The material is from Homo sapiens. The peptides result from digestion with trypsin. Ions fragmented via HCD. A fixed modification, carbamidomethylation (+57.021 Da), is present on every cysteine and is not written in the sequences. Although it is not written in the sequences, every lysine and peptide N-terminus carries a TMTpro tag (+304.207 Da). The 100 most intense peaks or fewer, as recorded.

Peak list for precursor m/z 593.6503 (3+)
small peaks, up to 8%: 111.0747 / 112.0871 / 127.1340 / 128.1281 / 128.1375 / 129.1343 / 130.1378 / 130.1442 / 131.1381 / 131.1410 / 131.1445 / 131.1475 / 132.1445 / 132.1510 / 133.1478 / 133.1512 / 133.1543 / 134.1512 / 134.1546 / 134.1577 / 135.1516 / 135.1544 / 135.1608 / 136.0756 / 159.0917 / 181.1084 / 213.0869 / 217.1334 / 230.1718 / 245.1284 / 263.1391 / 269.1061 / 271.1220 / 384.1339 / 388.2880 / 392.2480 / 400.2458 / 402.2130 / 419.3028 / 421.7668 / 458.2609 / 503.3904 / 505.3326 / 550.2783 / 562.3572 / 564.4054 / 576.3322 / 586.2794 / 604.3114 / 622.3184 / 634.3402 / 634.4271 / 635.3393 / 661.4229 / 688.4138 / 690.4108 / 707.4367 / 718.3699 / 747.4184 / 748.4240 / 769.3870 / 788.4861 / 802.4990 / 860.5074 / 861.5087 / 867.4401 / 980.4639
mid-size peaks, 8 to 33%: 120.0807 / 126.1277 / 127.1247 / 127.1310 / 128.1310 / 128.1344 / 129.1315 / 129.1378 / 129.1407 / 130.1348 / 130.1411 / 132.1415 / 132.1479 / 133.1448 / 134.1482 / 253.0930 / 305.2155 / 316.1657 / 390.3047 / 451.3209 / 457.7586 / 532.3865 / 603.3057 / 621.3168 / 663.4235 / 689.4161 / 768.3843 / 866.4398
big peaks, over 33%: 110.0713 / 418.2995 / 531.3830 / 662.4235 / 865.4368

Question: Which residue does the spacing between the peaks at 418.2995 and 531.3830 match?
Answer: Gap of 113.0835 observed, consistent with residue mass 113.0841 for leucine or isoleucine (L/I).

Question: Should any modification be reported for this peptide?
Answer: None to report.

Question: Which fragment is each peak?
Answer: y2 +PF (263.1391) | y4 +MR (550.2783) | y5 +A (621.3168) | y6 +F (768.3843) | y7 +P (865.4368) | y8 +D (980.4639) | b1 +I (418.2995) | b2 +I (531.3830) | b3 +M (662.4235) | b4++ +H (400.2458) | b5++ +D (457.7586) | y2-H2O (245.1284) | y3-NH3 (402.2130) | a1 (390.3047) | a2 (503.3904) | a3 (634.4271) | int. DP (213.0869) | int. HD (253.0930) | int. MH (269.1061) | int. PFA (316.1657) | int. MHD (384.1339) | int. PFAMR (603.3057) | imm. H (110.0713) | imm. R-NH3 (112.0871) | imm. F (120.0807) | cleaved tag (305.2155) | reporter (126.1277) | reporter (127.1247) | reporter (127.1310) | reporter (127.1340) | reporter (128.1281) | reporter (128.1310) | reporter (128.1344) | reporter (128.1375) | reporter (129.1315) | reporter (129.1343) | reporter (129.1378) | reporter (129.1407) | reporter (130.1348) | reporter (130.1378) | reporter (130.1411) | reporter (130.1442) | reporter (131.1381) | reporter (131.1410) | reporter (131.1445) | reporter (131.1475) | reporter (132.1415) | reporter (132.1445) | reporter (132.1479) | reporter (132.1510) | reporter (133.1448) | reporter (133.1478) | reporter (133.1512) | reporter (133.1543) | reporter (134.1482) | reporter (134.1512) | reporter (134.1546) | reporter (134.1577) | reporter (135.1516) | reporter (135.1544) | reporter (135.1608) | imm. H iso1 (111.0747) | b1 iso1 (419.3028) | b5++ iso1 (458.2609) | b2 iso1 (532.3865) | int. PFAMR iso1 (604.3114) | y5 iso1 (622.3184) | b3 iso1 (663.4235) | y6 iso1 (769.3870) | y7 iso1 (866.4398) | y7 iso2 (867.4401)

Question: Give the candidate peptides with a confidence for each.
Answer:
* IIMHDPFAMRPF	almost certain

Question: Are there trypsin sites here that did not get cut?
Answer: It has none.